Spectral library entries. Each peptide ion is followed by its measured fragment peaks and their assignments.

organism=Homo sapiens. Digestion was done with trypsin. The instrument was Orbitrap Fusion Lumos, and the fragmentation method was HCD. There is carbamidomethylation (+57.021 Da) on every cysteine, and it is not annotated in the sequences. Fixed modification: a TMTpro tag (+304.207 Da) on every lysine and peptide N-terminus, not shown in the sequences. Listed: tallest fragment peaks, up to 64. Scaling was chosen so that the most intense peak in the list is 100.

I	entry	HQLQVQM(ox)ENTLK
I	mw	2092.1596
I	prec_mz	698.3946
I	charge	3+
1. m/z=406.24 h=100 ann=b(4)++
2. m/z=451.32 h=92 ann=y(1)
3. m/z=811.48 h=54 ann=b(4)
4. m/z=564.41 h=54 ann=y(2)
5. m/z=683.42 h=48 ann=b(3)
6. m/z=285.67 h=48 ann=b(2)++
7. m/z=442.27 h=42 ann=b(1)
8. m/z=570.33 h=41 ann=b(2)
9. m/z=910.54 h=36 ann=b(5)
10. m/z=665.45 h=35 ann=y(3)
11. m/z=342.21 h=34 ann=b(3)++
12. m/z=779.50 h=29 ann=y(4)
13. m/z=455.78 h=29 ann=b(5)++
14. m/z=519.81 h=24 ann=b(6)++
15. m/z=149.54 h=23
16. m/z=908.54 h=22 ann=y(5)
17. m/z=149.55 h=20
18. m/z=392.24 h=17
19. m/z=350.73 h=16
20. m/z=1038.60 h=15 ann=b(6)
21. m/z=328.21 h=13
22. m/z=991.58 h=12 ann=y(6)-CH4SO
23. m/z=149.54 h=11
24. m/z=762.47 h=10 ann=y(4)-NH3
25. m/z=259.07 h=10 ann=internal M(ox)E-H2O
26. m/z=464.29 h=10
27. m/z=149.56 h=9
28. m/z=149.53 h=9
29. m/z=441.78 h=9
30. m/z=414.28 h=9 ann=a(1)
31. m/z=593.32 h=9 ann=b(7)++
32. m/z=230.17 h=8
33. m/z=305.21 h=8 ann=intact tag
34. m/z=149.55 h=8
35. m/z=890.53 h=8 ann=y(5)-H2O
36. m/z=149.56 h=8
37. m/z=1055.57 h=8 ann=y(6)
38. m/z=1102.61 h=7
39. m/z=882.55 h=7 ann=a(5)
40. m/z=149.53 h=7
41. m/z=655.42 h=7 ann=a(3)
42. m/z=891.52 h=7 ann=y(5)-NH3
43. m/z=783.48 h=7 ann=a(4)
44. m/z=228.13 h=7 ann=internal QV
45. m/z=277.09 h=7 ann=internal M(ox)E
46. m/z=1119.63 h=6 ann=y(7)-CH4SO
47. m/z=397.73 h=6 ann=b(4)-NH3++
48. m/z=276.10 h=6 ann=internal QM(ox)
49. m/z=230.15 h=6
50. m/z=178.40 h=6
51. m/z=388.29 h=5
52. m/z=149.52 h=5
53. m/z=700.44 h=5
54. m/z=542.34 h=5 ann=a(2)
55. m/z=271.67 h=5
56. m/z=149.57 h=5
57. m/z=149.57 h=5
58. m/z=761.48 h=5 ann=y(4)-H2O
59. m/z=178.41 h=5
60. m/z=149.52 h=5
61. m/z=974.55 h=5
62. m/z=561.32 h=5
63. m/z=242.15 h=5 ann=internal QL
64. m/z=511.29 h=5 ann=b(6)-NH3++
Confidence: 99%

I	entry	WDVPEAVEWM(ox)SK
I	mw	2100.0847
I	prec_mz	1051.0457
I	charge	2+
1. m/z=606.32 h=100 ann=b(2)
2. m/z=178.41 h=88
3. m/z=705.39 h=74 ann=b(3)
4. m/z=1019.05 h=67 ann=precursor-CH4SO++
5. m/z=1332.71 h=55 ann=y(9)-CH4SO
6. m/z=178.40 h=40
7. m/z=1396.71 h=33 ann=y(9)
8. m/z=538.35 h=27 ann=y(2)
9. m/z=1230.63 h=24 ann=b(8)
10. m/z=807.47 h=21 ann=y(4)-CH4SO
11. m/z=491.29 h=21 ann=b(1)
12. m/z=451.32 h=19 ann=y(1)
13. m/z=1101.59 h=19 ann=b(7)
14. m/z=1002.52 h=19 ann=b(6)
15. m/z=621.39 h=17 ann=y(3)-CH4SO
16. m/z=931.48 h=17 ann=b(5)
17. m/z=936.51 h=16 ann=y(5)-CH4SO
18. m/z=677.39 h=15 ann=a(3)
19. m/z=230.17 h=15
20. m/z=1876.96 h=14
21. m/z=1431.78 h=14 ann=y(10)-CH4SO
22. m/z=871.47 h=14 ann=y(4)
23. m/z=1880.97 h=13
24. m/z=305.21 h=12 ann=intact tag
25. m/z=463.30 h=12 ann=a(1)
26. m/z=1035.58 h=9 ann=y(6)-CH4SO
27. m/z=1879.96 h=9
28. m/z=1000.51 h=8 ann=y(5)
29. m/z=1875.95 h=8
30. m/z=1106.62 h=8 ann=y(7)-CH4SO
31. m/z=1416.71 h=8 ann=b(9)
32. m/z=685.39 h=7 ann=y(3)
33. m/z=1940.96 h=7
34. m/z=1495.78 h=7 ann=y(10)
35. m/z=1945.97 h=6
36. m/z=1010.04 h=6
37. m/z=1822.32 h=5
38. m/z=1388.72 h=5 ann=a(9)
39. m/z=1546.80 h=5 ann=y(11)-CH4SO
40. m/z=1170.61 h=5 ann=y(7)
41. m/z=1499.75 h=5 ann=b(10)-CH4SO
42. m/z=1314.70 h=5
43. m/z=233.18 h=5
44. m/z=298.14 h=5 ann=internal PEA
45. m/z=712.33 h=4 ann=internal PEAVEW
46. m/z=1235.66 h=4 ann=y(8)-CH4SO
47. m/z=1610.80 h=4 ann=y(11)
48. m/z=526.25 h=4 ann=internal PEAVE
49. m/z=605.32 h=4
50. m/z=232.18 h=4
51. m/z=704.39 h=4
52. m/z=1928.97 h=4
53. m/z=929.69 h=3
54. m/z=1822.11 h=3
55. m/z=1943.97 h=3
56. m/z=199.79 h=3
57. m/z=1009.54 h=3
58. m/z=1042.04 h=3 ann=precursor-H2O++
59. m/z=397.21 h=3 ann=internal VPEA
60. m/z=1807.93 h=3
61. m/z=1169.56 h=3
62. m/z=896.45 h=3
63. m/z=918.50 h=3
64. m/z=179.05 h=3
Confidence: 99%